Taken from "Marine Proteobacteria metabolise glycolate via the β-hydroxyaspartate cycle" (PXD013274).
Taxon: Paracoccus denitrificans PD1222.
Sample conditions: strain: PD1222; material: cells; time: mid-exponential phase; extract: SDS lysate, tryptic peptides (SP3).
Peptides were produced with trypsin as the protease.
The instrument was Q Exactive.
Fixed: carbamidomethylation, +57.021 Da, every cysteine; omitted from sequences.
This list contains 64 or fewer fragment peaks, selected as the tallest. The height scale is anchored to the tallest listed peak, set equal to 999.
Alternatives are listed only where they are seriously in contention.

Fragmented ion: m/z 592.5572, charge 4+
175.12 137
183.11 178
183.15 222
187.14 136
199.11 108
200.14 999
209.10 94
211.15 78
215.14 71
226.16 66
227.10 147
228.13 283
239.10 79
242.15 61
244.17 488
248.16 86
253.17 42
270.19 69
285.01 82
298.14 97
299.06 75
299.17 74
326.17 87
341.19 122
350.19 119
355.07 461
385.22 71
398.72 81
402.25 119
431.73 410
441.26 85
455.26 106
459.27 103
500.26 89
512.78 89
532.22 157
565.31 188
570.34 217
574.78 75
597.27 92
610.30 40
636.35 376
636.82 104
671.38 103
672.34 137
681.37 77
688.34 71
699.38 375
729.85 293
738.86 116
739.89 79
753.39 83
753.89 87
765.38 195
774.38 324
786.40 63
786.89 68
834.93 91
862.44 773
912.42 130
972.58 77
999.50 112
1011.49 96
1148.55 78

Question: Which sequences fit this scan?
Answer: IRDGKEPLDASSVHPEAYGVAR
How sure: very high, 99%

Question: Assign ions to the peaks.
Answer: 175.12 [y1 +R], 402.25 [y4 +GVA], 565.31 [y5 +Y], 636.35 [y6 +A], 765.38 [y7 +E], 862.44 [y8 +P], 431.73 [y8^2], 999.50 [y9 +H], 500.26 [y9^2], 636.82 [y12^2 +SSV], 672.34 [y13^2 +A], 729.85 [y14^2 +D], 786.40 [y15^2 +L], 834.93 [y16^2 +P], 270.19 [b2 +IR], 385.22 [b3 +D], 570.34 [b5 +GK], 699.38 [b6 +E], 350.19 [b6^2], 398.72 [b7^2 +P], 455.26 [b8^2 +L], 512.78 [b9^2 +D], 753.39 [b14^2], 253.17 [b2-NH3], 681.37 [b6-H2O], 341.19 [b6-H2O^2], 671.38 [a6], 183.15 [internal PL-CO], 199.11 [internal EP-CO], 211.15 [internal PL], 227.10 [internal EP], 228.13 [internal GVA], 298.14 [internal PEA], 326.17 [internal PLD], 753.89 [b14^2 isotope]

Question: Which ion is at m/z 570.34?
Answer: m/z 570.34: b5, the first 5 residues (IRDGK), charge 1+.

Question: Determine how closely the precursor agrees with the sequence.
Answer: Theoretical m/z 592.5567; mass error +0.8 ppm.